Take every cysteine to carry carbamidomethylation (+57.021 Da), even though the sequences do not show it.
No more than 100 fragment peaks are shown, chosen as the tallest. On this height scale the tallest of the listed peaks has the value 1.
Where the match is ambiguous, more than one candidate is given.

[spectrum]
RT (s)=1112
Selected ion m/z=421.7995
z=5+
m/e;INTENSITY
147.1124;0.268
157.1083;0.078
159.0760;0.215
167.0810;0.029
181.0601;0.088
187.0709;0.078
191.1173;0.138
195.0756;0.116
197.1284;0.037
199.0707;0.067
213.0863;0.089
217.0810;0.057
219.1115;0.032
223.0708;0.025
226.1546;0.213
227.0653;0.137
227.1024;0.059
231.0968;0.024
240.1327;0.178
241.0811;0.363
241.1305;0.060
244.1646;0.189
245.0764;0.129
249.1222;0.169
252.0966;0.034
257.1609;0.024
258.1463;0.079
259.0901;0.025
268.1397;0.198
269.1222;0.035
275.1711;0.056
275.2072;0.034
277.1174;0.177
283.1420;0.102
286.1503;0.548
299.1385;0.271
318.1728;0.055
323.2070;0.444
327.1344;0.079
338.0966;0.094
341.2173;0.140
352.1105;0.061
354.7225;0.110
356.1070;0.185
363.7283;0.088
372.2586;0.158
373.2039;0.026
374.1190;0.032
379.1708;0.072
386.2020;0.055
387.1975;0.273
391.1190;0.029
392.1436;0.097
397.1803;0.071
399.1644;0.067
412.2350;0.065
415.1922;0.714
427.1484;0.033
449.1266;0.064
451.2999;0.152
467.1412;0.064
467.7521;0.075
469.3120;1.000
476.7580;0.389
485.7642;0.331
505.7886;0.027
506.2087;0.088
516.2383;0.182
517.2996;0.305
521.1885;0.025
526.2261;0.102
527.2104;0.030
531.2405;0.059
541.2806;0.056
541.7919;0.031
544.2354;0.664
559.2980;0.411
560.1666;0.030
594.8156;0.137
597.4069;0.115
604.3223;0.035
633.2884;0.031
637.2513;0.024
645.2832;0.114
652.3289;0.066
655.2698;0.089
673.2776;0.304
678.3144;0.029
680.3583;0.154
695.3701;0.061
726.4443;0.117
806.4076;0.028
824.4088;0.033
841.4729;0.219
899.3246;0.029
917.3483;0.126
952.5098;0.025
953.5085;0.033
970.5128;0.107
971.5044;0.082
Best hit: REEEEEDAFEDEKPPKK - 99%
Modified residues: none
Chemical formula: C89H137N23O36
Precursor error: +0.7 ppm
Backbone bonds with an ion: 15 of 16
Neutral mass: 2103.961 Da
Peak identities: 469.31: y4+, 415.19: b3+, 544.24: b4+, 286.15: b2+, 323.21: KPP internal, 559.30: y9++, 476.76: y8-H2O++, 241.08: EE-H2O internal, 485.76: y8++, 673.28: b5+, 387.20: a3+, 147.11: y1+, 841.47: y7+, 159.08: DA-CO internal, 226.15: KP internal, 268.14: b2-H2O+, 356.11: EED-H2O internal, 516.24: a4+, 240.13: EK-H2O internal, 277.12: FE internal, 249.12: FE-CO internal, 372.26: y3+, 451.30: y4-H2O+, 191.12: AF-CO internal, 594.82: y10++, 227.07: ED-H2O internal, 245.08: ED internal, 917.35: b7+, 726.44: y6+, 597.41: y5+, 645.28: a5+, 354.72: y6-H2O++, 970.51: y8+, 526.23: b4-H2O+, 392.14: FED internal, 655.27: b5-H2O+, 363.73: y6++, 258.15: EK internal, 157.11: y4+++, 187.07: DA internal, 397.18: b3-H2O+, 652.33: y11++, 412.24: y7-H2O++, 217.08: ED-CO internal, 269.12: b2-NH3+, 275.21: y2+, 219.11: AF internal, 374.12: EED internal, 527.21: b4-NH3+, 373.20: y9+++, 952.51: y8-H2O+, 521.19: FEDE internal, 259.09: EE internal, 231.10: EE-CO internal

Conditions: Sample species: Homo sapiens. Experimental condition: strain: K562; treatment: none (nuclear proteome); extract: nuclear extract, FASP digest; method: label-free, SAX fractionation; fraction: SAX pH 3. Cleavage enzyme: trypsin. Fragmentation method: HCD.